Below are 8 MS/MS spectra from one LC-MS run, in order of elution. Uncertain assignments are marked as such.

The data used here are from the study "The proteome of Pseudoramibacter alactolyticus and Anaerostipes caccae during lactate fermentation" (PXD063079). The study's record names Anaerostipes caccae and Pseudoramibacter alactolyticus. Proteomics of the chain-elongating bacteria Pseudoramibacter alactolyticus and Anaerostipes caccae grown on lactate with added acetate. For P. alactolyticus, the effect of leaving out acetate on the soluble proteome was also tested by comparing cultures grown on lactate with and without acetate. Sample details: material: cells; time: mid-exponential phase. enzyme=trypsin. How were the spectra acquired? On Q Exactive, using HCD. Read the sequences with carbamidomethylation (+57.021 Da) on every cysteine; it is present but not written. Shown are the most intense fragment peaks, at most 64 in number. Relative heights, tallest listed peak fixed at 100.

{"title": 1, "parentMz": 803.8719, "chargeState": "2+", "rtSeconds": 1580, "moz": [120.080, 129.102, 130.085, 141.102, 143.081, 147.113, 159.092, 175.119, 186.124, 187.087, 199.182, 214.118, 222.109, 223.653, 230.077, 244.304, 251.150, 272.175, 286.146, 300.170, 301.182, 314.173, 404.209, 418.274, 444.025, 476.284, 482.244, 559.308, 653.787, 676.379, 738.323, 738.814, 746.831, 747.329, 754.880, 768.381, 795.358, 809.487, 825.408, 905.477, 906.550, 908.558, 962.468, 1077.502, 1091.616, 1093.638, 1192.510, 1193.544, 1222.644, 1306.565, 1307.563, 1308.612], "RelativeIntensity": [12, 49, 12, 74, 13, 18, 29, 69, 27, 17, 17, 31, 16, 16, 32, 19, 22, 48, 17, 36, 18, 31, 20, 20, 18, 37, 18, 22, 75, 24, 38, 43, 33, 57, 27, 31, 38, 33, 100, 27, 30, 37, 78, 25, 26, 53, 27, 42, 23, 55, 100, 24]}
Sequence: LWNDDHGYESTLR selected as M+1
Estimated probability: 99%
Matched intensity: 46%; Bonds covered: 9 of 12; From protein: Oxidoreductase, aldo/keto reductase family protein (ANACAC_01080, B0MBQ9); Residues: 84-96; Order taken from the database: Y8-E9, S10-L12
Assigned peaks:
- y1, 175.119
- y4, 476.284
- y6, 768.381
- y7, 825.408
- y8, 962.468
- y9, 1077.502
- y10, 1192.510
- y11, 1306.565
- y11^2, 653.787
- y12^2, 746.831
- b2, 300.170
- y7-18^2, 404.209
- a2, 272.175
- immonium W, 159.092
- y12^2 M+1, 747.329
- y11 M+1, 1307.563

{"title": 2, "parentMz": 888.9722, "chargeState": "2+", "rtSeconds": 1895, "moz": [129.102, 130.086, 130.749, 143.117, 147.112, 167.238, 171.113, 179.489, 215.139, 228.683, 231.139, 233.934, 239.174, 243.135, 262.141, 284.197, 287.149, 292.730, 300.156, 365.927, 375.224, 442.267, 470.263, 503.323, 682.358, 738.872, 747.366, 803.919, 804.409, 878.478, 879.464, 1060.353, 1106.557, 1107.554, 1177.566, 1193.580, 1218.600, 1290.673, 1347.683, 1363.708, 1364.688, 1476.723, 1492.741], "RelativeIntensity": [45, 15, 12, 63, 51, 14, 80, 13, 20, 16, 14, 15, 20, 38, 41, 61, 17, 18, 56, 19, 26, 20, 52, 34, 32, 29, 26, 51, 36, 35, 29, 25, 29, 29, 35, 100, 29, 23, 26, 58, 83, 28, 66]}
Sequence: AVIEGLSNNFNNKLDK selected as M+1
Estimated probability: 99%
Matched intensity: 64%; Bonds covered: 11 of 15; From protein: Glucose-6-phosphate isomerase (pgi, B0MH85); Residues: 90-105; Order taken from the database: A1-V2, F10-N12
Assigned peaks:
- y1, 147.112
- y2, 262.141
- y3, 375.224
- y4, 503.323
- y7, 878.478
- y9, 1106.557
- y10, 1193.580
- y12, 1363.708
- y12^2, 682.358
- y13, 1492.741
- b2, 171.113
- b3, 284.197
- b5, 470.263
- y1-18, 129.102
- y1-17, 130.086
- a2, 143.117
- a5, 442.267
- prec-18^2, 879.464
- IE-28 internal, 215.139
- IE internal, 243.135
- IEG internal, 300.156
- y9 M+1, 1107.554

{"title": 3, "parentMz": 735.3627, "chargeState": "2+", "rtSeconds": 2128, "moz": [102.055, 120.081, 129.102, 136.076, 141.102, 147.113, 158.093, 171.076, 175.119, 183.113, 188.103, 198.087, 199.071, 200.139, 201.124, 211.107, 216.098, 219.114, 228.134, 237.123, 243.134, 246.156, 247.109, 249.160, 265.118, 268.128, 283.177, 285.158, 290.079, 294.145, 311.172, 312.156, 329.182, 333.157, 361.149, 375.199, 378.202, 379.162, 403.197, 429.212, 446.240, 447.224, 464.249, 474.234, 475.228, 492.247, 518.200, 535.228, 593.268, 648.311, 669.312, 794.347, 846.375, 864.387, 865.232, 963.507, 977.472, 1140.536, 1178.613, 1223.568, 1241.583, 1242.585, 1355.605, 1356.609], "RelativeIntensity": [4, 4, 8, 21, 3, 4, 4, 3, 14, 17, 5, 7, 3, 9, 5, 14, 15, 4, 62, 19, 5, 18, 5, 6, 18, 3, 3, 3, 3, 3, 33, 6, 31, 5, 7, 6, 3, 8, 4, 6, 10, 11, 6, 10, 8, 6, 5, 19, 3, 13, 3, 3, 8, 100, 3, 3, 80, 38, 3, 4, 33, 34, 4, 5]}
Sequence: LNTYIESLCEAR selected as M+1
Estimated probability: 99%
Matched intensity: 86%; Bonds covered: 9 of 11; From protein: Phosphate acetyltransferase (pta, B0M9X1); Residues: 75-86; Order taken from the database: L1-N2, E6-S7
Assigned peaks:
- y1, 175.119
- y2, 246.156
- y3, 375.199
- y4, 535.228
- y5, 648.311
- y7, 864.387
- y8, 977.472
- y9, 1140.536
- y10, 1241.583
- b2, 228.134
- b3, 329.182
- b4, 492.247
- b10, 1223.568
- y1-17, 158.093
- y4-17, 518.200
- y7-18, 846.375
- y11-18^2, 669.312
- b2-17, 211.107
- b3-18, 311.172
- b3-17, 312.156
- b4-18, 474.234
- a2, 200.139
- a4, 464.249
- SL-18 internal, 183.113
- NT-28 internal, 188.103
- NT-18 internal, 198.087
- SL internal, 201.124
- NT internal, 216.098
- TY-28 internal, 237.123
- IE internal, 243.134
- TY-18 internal, 247.109
- TY internal, 265.118
- CE internal, 290.079
- NTY-18 internal, 361.149
- TYI internal, 378.202
- NTY internal, 379.162
- immonium E, 102.055
- immonium Y, 136.076
- y10 M+1, 1242.585

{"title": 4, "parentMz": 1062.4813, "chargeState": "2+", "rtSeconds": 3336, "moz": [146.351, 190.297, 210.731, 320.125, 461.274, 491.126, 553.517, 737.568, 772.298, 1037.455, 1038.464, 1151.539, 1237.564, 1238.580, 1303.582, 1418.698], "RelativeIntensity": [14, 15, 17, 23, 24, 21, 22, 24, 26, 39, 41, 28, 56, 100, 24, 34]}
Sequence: MSSFGDFISLSDVCDAATAK selected as M+2
Estimated probability: 60%
Runners-up: anything else (40%)
Assigned peaks:
- y5, 461.274
- y10, 1037.455
- y12, 1237.564
- b7, 772.298
- FGD internal, 320.125
- y10 M+1, 1038.464

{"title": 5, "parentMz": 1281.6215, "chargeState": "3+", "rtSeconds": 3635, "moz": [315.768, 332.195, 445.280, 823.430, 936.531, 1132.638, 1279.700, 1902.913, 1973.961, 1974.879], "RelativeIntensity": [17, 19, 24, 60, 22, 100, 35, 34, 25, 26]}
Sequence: QFKDSPTM(ox)YQAVLTGNAAACFEDFPVISYQIGQK selected as M+2
Estimated probability: 50%
Runners-up: QFKDSP(ox)TMYQAVLTGNAAACFEDFPVISYQIGQK selected as M+2 (5%); anything else (45%)
Localization is not certain.
Assigned peaks, assuming the first:
- y3, 332.195
- y4, 445.280
- y7, 823.430
- y8, 936.531
- y10, 1132.638
- y11, 1279.700

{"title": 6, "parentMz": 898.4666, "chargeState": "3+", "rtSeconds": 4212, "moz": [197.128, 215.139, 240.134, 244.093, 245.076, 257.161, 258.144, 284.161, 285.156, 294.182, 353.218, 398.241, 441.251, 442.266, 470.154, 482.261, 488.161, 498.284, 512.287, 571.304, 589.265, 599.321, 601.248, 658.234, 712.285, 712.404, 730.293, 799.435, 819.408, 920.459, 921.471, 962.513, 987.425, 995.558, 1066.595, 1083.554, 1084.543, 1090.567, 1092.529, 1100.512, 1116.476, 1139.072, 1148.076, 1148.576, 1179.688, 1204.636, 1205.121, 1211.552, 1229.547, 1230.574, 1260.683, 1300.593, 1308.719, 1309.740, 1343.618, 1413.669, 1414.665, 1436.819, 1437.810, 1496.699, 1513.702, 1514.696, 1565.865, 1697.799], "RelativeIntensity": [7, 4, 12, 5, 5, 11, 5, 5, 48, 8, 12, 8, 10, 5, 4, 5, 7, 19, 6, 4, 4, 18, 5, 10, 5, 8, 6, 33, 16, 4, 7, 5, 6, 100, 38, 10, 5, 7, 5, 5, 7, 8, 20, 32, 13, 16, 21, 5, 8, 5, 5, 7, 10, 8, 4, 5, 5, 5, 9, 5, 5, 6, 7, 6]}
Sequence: GNLLENEDEIEKELAPVSISAFFK selected as M+1
Estimated probability: 99%
Matched intensity: 67%; Bonds covered: 15 of 23; From protein: CRISPR-associated regulatory protein, DevR family (cst2, B0MFZ8); Residues: 258-281; Order taken from the database: G1-L3, N6-I10, P16-V17, F23-K24
Assigned peaks:
- y2, 294.182
- y3, 441.251
- y4, 512.287
- y5, 599.321
- y6, 712.404
- y7, 799.435
- y9, 995.558
- y9^2, 498.284
- y10, 1066.595
- y11, 1179.688
- y12, 1308.719
- y13, 1436.819
- y14, 1565.865
- y19^2, 1083.554
- y20^2, 1148.076
- b3, 285.156
- b4, 398.241
- b13, 1513.702
- y20-18^2, 1139.072
- a3, 257.161
- PV internal, 197.128
- EK-18 internal, 240.134
- EN internal, 244.093
- ED internal, 245.076
- EK internal, 258.144
- PVS internal, 284.161
- KELA internal, 442.266
- ENED internal, 488.161
- y20^2 M+1, 1148.576
- b13 M+1, 1514.696

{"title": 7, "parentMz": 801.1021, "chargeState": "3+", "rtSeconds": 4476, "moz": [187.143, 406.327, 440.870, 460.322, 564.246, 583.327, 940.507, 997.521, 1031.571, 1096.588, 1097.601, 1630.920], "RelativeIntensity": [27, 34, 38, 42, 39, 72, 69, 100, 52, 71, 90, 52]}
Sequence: EKETVTIIYQVVGYSTELLSK selected as M+1
Estimated probability: 55%
Runners-up: anything else (45%)
Assigned peaks:
- y8, 940.507
- y9, 997.521
- y10, 1096.588
- y10 M+1, 1097.601

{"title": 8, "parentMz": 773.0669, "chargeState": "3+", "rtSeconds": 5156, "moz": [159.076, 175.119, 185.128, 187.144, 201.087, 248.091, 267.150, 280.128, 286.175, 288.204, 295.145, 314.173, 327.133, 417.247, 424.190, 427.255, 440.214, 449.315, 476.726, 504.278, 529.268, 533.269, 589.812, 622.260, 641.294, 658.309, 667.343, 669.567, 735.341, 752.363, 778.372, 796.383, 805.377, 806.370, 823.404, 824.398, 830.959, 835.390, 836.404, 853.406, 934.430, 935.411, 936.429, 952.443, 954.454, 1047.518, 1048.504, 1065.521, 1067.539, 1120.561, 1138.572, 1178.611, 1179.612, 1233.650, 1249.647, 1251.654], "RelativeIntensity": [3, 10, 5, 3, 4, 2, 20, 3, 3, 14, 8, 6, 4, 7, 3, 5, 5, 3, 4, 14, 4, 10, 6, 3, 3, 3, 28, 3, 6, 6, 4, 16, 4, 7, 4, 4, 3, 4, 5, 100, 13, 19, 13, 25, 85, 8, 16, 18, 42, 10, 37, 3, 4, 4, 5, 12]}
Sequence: FFENTLAEIIALTGEYSELR selected as M+1
Estimated probability: 99%
Matched intensity: 87%; Bonds covered: 16 of 19; From protein: M18 family aminopeptidase (ANACAC_01157, B0MC66); Residues: 302-321; Order taken from the database: N4-L6
Assigned peaks:
- y1, 175.119
- y2, 288.204
- y3, 417.247
- y4, 504.278
- y5, 667.343
- y6, 796.383
- y7, 853.406
- y8, 954.454
- y9, 1067.539
- y10, 1138.572
- y11, 1251.654
- b2, 295.145
- b3, 424.190
- b6, 752.363
- b7, 823.404
- b8, 952.443
- b9, 1065.521
- b10, 1178.611
- b11, 1249.647
- y6-18, 778.372
- y7-18, 835.390
- y10-18, 1120.561
- y11-18, 1233.650
- b6-17, 735.341
- b7-17, 806.370
- b8-18, 934.430
- b8-17, 935.411
- b9-18, 1047.518
- b9-17, 1048.504
- a2, 267.150
- TG internal, 159.076
- LA internal, 185.128
- AE internal, 201.087
- TLA internal, 286.175
- LAE internal, 314.173
- LAEI internal, 427.255
- b10 M+1, 1179.612